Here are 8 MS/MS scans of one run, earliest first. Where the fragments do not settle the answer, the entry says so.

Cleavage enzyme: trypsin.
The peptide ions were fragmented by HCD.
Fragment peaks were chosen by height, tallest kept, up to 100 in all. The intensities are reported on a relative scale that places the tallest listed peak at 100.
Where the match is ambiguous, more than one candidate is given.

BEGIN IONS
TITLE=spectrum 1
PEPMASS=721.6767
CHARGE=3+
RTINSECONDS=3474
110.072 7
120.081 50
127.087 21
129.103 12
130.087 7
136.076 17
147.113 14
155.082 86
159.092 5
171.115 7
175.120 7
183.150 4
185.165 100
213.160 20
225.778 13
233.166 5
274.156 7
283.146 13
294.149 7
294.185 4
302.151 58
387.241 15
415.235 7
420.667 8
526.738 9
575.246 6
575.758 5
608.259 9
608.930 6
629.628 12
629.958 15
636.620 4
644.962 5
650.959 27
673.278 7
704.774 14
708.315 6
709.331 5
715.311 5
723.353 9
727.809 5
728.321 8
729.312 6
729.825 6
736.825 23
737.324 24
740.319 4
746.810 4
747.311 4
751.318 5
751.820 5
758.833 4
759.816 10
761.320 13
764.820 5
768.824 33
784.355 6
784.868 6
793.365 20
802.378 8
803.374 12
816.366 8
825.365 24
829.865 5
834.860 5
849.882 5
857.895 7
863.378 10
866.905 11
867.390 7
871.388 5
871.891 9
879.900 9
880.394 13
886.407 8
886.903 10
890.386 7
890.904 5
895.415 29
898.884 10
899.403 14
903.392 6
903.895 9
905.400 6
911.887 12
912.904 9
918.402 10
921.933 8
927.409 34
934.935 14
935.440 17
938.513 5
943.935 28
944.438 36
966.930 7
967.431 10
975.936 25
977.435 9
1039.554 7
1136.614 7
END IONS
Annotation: y1 (147.11), y2 (294.15), y14++ (740.32), y15++ (768.82), y16++ (825.37), y19++ (975.94), y19+++ (650.96), b2 (213.16), y1-H2O (129.10), y1-NH3 (130.09), y14-CH4SO++ (708.32), y15-CH4SO++ (736.83), y15-H2O++ (759.82), y16-CH4SO++ (793.37), y16-H2O++ (816.37), y17-NH3++ (890.39), y18-H2O++ (918.40), y19-CH4SO++ (943.94), y19-H2O++ (966.93), y19-NH3++ (967.43), a2 (185.17), internal PGF (302.15), internal LPGF (415.24), imm F (120.08), y15-CH4SO++ M+1 (737.32), y19-CH4SO++ M+1 (944.44)
Peptide candidates:
  VLPGFLGGSADLASSNMTLM[Oxidation]K + a calcium ion in place of two protons (+37.947 Da) (site open) [35%]
Observed mass: 2162.008 Da

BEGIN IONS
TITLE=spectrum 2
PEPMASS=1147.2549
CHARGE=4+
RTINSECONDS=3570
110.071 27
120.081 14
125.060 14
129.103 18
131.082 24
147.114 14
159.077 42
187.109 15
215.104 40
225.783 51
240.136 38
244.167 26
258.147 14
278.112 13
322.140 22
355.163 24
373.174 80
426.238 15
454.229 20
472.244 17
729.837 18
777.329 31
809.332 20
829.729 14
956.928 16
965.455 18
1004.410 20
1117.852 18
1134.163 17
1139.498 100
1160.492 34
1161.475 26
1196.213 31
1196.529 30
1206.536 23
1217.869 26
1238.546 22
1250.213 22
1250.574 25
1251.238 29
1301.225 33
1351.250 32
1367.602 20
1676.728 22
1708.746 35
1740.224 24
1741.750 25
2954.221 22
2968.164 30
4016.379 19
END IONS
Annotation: y12++ (809.33), y19++ (1238.55), y27++ (1740.22), y27+++ (1160.49), b2 (159.08), b3 (258.15), b4 (373.17), b5 (472.24), b3-H2O (240.14), b4-H2O (355.16), b5-H2O (454.23), b21-NH3++ (1139.50), a2 (131.08), internal SYA (322.14), imm H (110.07), imm F (120.08)
Peptide candidates:
  GTVDVTNSYAVPFEEDDRDPSIWFLDHNYHESM[Oxidation]FSM[Oxidation]FR [35%]
Observed mass: 4584.990 Da

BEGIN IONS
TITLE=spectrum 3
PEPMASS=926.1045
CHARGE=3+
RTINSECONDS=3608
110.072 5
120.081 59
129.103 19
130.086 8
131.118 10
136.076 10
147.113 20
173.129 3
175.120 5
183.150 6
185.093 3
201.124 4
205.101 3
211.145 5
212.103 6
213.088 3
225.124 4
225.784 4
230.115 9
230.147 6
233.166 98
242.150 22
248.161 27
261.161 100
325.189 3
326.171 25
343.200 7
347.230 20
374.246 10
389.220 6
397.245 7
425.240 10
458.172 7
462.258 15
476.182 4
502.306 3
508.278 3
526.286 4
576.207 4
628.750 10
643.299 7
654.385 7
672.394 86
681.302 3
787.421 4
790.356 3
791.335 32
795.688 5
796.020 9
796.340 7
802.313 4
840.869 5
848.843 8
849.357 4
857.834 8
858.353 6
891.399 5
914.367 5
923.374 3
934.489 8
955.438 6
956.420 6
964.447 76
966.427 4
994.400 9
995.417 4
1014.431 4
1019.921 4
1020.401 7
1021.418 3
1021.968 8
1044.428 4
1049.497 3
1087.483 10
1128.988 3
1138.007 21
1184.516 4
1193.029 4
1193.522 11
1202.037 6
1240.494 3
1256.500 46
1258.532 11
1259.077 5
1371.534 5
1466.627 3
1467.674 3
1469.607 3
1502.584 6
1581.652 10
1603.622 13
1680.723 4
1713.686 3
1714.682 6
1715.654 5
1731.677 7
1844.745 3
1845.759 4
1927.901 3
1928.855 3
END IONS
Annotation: y1 (147.11), y2 (248.16), y3 (347.23), y4 (462.26), y6 (672.39), y7 (787.42), y8 (934.49), y16 (1927.90), y16++ (964.45), y17++ (1021.97), y18++ (1087.48), y19++ (1138.01), y20++ (1202.04), b2 (261.16), b3 (374.25), b4 (502.31), y1-H2O (129.10), y1-NH3 (130.09), y6-H2O (654.39), y16-H2O++ (955.44), y20-H2O++ (1193.03), y20-NH3++ (1193.52), a2 (233.17), internal VT-CO (173.13), internal PL-CO (183.15), internal DP-CO (185.09), internal VT (201.12), internal PL (211.15), internal QT-H2O (212.10), internal DP (213.09), internal QT (230.12), internal IQ (242.15), internal IQT-H2O (325.19), internal DPL (326.17), internal IQT (343.20), internal FIQ (389.22), internal PLDV (425.24), internal QTMD (476.18), internal PLDVT (526.29), internal PD[Dehydrated]HED (576.21), imm H (110.07), imm F (120.08)
Peptide candidates:
  LFIQTMDPD[Dehydrated]HEDRFDFDPLDVTK [25%]
  LFIQTMDPDHED[Dehydrated]RFDFDPLDVTK [25%]
  LFIQTMDPDHEDRFD[Dehydrated]FDPLDVTK [25%]
  LFIQTMDPDHE[Dehydrated]DRFDFDPLDVTK [10%]
The site of the modification is ambiguous.
Observed mass: 2775.292 Da

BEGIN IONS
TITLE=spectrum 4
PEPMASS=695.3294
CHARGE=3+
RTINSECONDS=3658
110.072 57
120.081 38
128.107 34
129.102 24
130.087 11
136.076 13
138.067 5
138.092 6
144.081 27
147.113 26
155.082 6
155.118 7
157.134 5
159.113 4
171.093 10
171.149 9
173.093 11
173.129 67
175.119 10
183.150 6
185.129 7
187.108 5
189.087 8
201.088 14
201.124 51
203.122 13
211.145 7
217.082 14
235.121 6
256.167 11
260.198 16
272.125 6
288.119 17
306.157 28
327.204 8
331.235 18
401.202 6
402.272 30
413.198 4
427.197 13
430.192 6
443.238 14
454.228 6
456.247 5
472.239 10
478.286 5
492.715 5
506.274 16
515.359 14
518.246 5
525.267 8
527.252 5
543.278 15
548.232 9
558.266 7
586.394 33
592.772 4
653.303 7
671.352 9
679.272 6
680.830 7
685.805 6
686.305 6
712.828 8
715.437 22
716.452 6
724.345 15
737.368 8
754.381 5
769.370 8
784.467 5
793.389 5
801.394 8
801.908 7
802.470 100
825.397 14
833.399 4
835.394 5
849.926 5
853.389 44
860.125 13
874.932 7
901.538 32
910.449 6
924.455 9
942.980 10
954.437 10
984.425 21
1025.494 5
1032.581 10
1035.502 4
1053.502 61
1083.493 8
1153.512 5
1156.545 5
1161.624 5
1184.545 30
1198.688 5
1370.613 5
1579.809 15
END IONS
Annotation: y1 (175.12), y4 (443.24), y5 (558.27), y6 (671.35), y12++ (712.83), y13++ (769.37), y14++ (833.40), b2 (201.09), b3 (272.13), b10 (1153.51), y7-CH4SO (754.38), y12-CH4SO++ (680.83), y13-CH4SO++ (737.37), a2 (173.09), imm F (120.08)
Peptide candidates:
  EAAFQIINDELM[Oxidation]LDGNPR with a sodium ion in place of a proton (+21.982 Da) (unlocalised) [40%]
Observed mass: 2082.966 Da

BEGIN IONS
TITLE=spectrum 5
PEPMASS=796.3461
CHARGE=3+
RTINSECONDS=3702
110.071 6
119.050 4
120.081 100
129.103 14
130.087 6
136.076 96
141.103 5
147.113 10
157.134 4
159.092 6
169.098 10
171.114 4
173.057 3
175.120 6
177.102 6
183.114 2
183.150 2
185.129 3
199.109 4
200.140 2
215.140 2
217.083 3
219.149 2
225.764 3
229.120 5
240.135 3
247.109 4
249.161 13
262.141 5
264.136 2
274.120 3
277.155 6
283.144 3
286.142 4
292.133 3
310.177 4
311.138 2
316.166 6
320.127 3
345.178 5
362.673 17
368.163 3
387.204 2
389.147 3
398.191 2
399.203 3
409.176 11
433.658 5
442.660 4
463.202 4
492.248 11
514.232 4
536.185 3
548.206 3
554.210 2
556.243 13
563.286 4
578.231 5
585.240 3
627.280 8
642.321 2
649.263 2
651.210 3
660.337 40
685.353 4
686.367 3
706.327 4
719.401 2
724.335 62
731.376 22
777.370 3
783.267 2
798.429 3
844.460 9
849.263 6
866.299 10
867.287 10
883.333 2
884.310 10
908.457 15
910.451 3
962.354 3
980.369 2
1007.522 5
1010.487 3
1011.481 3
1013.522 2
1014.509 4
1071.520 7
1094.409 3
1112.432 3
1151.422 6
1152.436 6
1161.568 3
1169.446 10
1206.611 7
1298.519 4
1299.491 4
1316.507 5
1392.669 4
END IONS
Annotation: y1 (147.11), y2 (262.14), y5 (627.28), y6 (724.34), y6++ (362.67), y7++ (398.19), y8 (908.46), y9 (1071.52), b2 (292.13), b6 (783.27), b7 (884.31), b9 (1112.43), b10 (1169.45), b11 (1316.51), y1-H2O (129.10), y1-NH3 (130.09), y6-H2O (706.33), y7-H2O (777.37), b2-H2O (274.12), b3-NH3 (389.15), b4-NH3 (536.19), b5-NH3 (651.21), b7-H2O (866.30), b7-NH3 (867.29), b8-NH3 (980.37), b9-H2O (1094.41), b10-H2O (1151.42), b10-NH3 (1152.44), b11-H2O (1298.52), b11-NH3 (1299.49), a2 (264.14), internal AP-CO (141.10), internal IA-CO (157.13), internal AP (169.10), internal DG (173.06), internal IA (185.13), internal TL (215.14), internal N[Deamidated]T (217.08), internal LD (229.12), internal YI-CO (249.16), internal YI (277.16), internal FY-CO (283.14), internal LDG (286.14), internal FY (311.14), internal DGF (320.13), internal GFY (368.16), internal PSFM (463.20), internal PSFMD (578.23), imm F (120.08), imm Y (136.08)
Peptide candidates:
  QYNM[Oxidation]DN[Deamidated]TLDGFYIAPSFMDK [50%]
  QYN[Deamidated]M[Oxidation]DNTLDGFYIAPSFMDK [50%]
The site of the modification is ambiguous.
Observed mass: 2386.016 Da

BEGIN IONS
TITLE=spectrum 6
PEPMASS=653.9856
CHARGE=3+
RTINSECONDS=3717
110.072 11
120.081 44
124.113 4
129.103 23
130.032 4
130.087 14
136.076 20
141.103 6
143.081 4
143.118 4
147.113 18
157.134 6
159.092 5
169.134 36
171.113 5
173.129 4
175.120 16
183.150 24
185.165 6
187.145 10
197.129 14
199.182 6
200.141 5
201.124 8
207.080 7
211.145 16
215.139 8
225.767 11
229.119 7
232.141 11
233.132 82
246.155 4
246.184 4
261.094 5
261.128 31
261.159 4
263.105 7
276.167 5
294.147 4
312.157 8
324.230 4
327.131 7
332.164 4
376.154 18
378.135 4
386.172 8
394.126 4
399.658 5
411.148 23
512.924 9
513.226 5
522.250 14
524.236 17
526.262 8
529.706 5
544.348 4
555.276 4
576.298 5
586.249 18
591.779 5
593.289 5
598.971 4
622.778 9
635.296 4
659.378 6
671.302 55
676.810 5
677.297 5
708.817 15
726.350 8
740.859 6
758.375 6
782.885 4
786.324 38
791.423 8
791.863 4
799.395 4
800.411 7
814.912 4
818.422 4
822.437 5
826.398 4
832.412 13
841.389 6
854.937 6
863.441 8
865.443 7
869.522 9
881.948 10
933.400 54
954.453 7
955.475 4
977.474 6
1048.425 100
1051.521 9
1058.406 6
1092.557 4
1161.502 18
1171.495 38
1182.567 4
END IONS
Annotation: y1 (147.11), y2 (246.18), y5 (544.35), y6 (659.38), y7 (822.44), y13++ (758.38), y14++ (814.91), y15++ (863.44), y1-H2O (129.10), y1-NH3 (130.09), y15-NH3++ (854.94), b5-H2O (526.26), a2 (207.08), imm Y (136.08)
Peptide candidates:
  M[Oxidation]SPLVSELNLYDIANVK with a calcium ion in place of two protons (+37.947 Da) (unlocalised) [35%]
  MSP[Oxidation]LVSELNLYDIANVK + a calcium ion in place of two protons (+37.947 Da) (site open) [5%]
The site of the modification is ambiguous.
Observed mass: 1958.935 Da

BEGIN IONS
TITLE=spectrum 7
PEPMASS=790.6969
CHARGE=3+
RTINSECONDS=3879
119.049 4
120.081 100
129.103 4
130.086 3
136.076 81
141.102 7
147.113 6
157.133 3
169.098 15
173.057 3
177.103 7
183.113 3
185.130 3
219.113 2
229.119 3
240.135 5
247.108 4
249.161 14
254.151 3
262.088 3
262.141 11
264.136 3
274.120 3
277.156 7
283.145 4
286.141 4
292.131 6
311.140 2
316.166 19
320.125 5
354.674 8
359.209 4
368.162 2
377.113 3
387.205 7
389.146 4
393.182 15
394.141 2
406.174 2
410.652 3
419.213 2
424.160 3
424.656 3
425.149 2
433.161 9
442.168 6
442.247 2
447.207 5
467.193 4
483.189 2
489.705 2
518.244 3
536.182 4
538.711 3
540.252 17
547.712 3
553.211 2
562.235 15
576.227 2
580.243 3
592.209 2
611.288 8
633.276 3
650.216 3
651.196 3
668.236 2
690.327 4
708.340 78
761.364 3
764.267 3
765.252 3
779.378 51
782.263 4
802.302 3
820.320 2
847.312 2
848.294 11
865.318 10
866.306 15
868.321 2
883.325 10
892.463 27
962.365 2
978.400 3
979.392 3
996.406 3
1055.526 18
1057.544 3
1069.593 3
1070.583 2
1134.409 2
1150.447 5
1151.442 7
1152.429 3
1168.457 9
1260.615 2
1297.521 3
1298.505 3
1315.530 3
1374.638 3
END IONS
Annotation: y1 (147.11), y2 (262.14), y4 (540.25), y5 (611.29), y6 (708.34), y6++ (354.67), y7 (779.38), y8 (892.46), y9 (1055.53), y12 (1374.64), b3 (393.18), y1-H2O (129.10), y1-NH3 (130.09), y6-H2O (690.33), y7-H2O (761.36), b2-H2O (247.11), internal AP-CO (141.10), internal IA-CO (157.13), internal AP (169.10), internal DG (173.06), internal IA (185.13), internal AF (219.11), internal LD (229.12), internal APA (240.14), internal YI-CO (249.16), internal YQ-CO (264.14), internal YI (277.16), internal FY-CO (283.15), internal LDG (286.14), internal YQ (292.13), internal FY (311.14), internal PAF (316.17), internal DGF (320.13), internal GFY (368.16), internal APAF (387.21), internal FMD (394.14), internal PAFM (447.21), internal DGFY (483.19), internal PAFMD (562.24), imm F (120.08), imm Y (136.08)
Peptide candidates:
  TYQMDN[Deamidated]KLDGFYIAPAFMDK via the M+1 peak [70%]
  TYQ[Deamidated]MDNKLDGFYIAPAFMDK via the M+1 peak [15%]
  TYQMDNKLDGFYIAPAFMDK via the M+2 peak [5%]
Deamidation and a 13C precursor both add about 1 Da.
Observed mass: 2369.069 Da (M+1 peak)

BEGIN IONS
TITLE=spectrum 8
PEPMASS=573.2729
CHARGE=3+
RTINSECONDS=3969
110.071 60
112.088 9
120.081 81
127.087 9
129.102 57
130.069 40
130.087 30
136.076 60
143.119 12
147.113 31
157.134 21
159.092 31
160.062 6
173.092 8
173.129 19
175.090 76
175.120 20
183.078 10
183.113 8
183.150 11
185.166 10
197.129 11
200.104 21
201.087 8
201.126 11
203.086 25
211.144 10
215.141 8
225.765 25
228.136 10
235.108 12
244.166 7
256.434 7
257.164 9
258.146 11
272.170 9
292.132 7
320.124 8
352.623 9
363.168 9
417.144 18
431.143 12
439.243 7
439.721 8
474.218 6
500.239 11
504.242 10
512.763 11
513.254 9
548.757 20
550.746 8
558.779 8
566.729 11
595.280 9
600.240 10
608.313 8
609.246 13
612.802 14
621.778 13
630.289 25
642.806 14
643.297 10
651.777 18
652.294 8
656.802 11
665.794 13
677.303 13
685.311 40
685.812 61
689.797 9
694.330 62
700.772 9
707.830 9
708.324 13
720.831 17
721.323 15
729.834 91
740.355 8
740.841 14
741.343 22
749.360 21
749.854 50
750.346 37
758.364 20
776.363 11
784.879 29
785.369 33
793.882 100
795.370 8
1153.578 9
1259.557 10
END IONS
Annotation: y1 (147.11), y8++ (512.76), y9 (1153.58), y10++ (612.80), y11++ (694.33), y12++ (758.36), y13++ (793.88), b2 (203.09), y1-H2O (129.10), y1-NH3 (130.09), y2-NH3 (258.15), y8-NH3++ (504.24), y11-NH3++ (685.81), y12-H2O++ (749.36), y12-NH3++ (749.85), y13-H2O++ (784.88), y13-NH3++ (785.37), a2 (175.09), internal AQY (363.17), imm Y (136.08), imm W (159.09)
Peptide candidates:
  MAQYAEELWGLLQK with a potassium ion in place of a proton (+37.956 Da); the site is not settled [90%]
Observed mass: 1716.797 Da